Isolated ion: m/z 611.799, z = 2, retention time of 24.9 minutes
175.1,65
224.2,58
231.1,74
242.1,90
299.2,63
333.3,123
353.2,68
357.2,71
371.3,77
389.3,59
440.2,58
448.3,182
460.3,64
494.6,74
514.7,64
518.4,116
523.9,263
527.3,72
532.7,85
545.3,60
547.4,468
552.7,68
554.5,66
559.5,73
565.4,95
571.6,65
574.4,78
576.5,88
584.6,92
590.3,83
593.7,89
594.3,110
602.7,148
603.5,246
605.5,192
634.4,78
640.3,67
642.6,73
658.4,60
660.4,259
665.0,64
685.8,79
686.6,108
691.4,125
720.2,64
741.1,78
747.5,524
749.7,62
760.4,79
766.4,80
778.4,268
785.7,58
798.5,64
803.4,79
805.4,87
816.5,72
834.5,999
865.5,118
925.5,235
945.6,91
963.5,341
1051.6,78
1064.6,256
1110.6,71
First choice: GTTESSIVDSAR (confidence 99%)
Modifications: none
Chemical formula: C48H83N15O22
Theoretical neutral mass: 1221.5837 Da
Intensity explained: 49%
Bonds covered: 9 of 11
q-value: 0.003
Fragment matches: 175.1 [y1], 333.3 [y3], 448.3 [y4], 547.4 [y5], 660.4 [y6], 747.5 [y7], 834.5 [y8], 963.5 [y9], 1064.6 [y10], 389.3 [b4], 816.5 [y8-H2O], 945.6 [y9-H2O], 523.9 [y10-H2O^2], 242.1 [b3-H2O], 371.3 [b4-H2O], 545.3 [b6-H2O], 658.4 [b7-H2O], 602.7 [precursor-H2O^2]

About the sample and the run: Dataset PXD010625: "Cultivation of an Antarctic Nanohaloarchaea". Sample conditions: run type: fraction series; organism: Candidatus Nanohaloarchaeum antarcticus with Halorubrum lacusprofundi (enrichment co-culture); material: cells (whole cell protein extract); extract: SDS-PAGE gel slice, in-gel trypsin digest; fraction: gel slice 52-95 kDa. The digest was prepared with trypsin. Analysis was carried out on Orbitrap Fusion Lumos. Fragments were measured at unit resolution, so match them within 0.5 m/z.